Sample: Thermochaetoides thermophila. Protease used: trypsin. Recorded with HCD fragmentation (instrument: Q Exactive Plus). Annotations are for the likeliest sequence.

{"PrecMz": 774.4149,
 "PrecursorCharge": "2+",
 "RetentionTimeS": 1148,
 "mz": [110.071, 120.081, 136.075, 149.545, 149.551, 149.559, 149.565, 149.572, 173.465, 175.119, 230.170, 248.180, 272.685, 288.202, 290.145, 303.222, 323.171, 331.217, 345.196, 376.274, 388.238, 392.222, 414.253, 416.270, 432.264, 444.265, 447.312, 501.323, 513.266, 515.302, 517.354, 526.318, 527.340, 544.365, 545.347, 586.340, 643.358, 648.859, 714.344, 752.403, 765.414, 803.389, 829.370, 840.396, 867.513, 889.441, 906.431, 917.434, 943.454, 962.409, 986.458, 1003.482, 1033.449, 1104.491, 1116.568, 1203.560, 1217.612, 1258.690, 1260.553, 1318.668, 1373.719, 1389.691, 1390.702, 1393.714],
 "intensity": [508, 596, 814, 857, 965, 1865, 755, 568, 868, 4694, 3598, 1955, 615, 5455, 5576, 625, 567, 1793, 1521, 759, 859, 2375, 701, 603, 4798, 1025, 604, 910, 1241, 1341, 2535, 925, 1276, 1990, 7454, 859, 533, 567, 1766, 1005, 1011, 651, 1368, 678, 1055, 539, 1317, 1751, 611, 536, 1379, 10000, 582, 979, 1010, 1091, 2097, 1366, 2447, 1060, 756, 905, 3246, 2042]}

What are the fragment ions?
y1 (175.12); y2 (290.15); y7 (906.43); y8 (1003.48); y9 (1116.57); y10 (1217.61); b1 (331.22); b2 (432.26); b3 (545.35); b6 (867.51); b9 (1258.69); b10 (1373.72); y8-NH3 (986.46); b2-H2O (414.25); b3-H2O (527.34); a1 (303.22); a3 (517.35); p-H2O 2+ (765.41); internal PPQ (323.17); internal PPQYLD (714.34); imm. Y (136.08); whole tag (230.17)

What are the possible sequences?
  (tmt)-TTIPPQYLDDR (confident)

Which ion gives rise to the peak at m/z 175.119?
Peak m/z 175.119 -> y1: the last residue (R), charge 1+.